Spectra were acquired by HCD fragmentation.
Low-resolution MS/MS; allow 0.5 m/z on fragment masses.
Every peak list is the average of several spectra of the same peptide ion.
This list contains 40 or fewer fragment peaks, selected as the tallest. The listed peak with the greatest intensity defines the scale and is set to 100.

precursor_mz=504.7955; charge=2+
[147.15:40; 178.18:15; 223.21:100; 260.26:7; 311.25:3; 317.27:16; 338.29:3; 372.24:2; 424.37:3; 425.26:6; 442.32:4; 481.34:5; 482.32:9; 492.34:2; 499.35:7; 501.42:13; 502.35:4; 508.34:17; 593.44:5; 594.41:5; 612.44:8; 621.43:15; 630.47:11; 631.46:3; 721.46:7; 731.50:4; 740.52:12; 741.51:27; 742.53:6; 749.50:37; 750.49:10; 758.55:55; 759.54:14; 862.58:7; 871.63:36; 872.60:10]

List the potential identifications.
HIQELAGIK
Confidence: almost certain

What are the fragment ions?
147.15  y1
260.26  y2
317.27  y3
501.42  y5
630.47  y6
758.55  y7
871.63  y8
508.34  b4
621.43  b5
311.25  b5(2+)
749.50  b7
862.58  b8
612.44  y6-H2O
740.52  y7-H2O
741.51  y7-NH3
731.50  b7-H2O
223.21  a2
593.44  a5
721.46  a7
502.35  y5 13C
631.46  y6 13C
742.53  y7-NH3 13C
750.49  b7 13C
759.54  y7 13C
872.60  y8 13C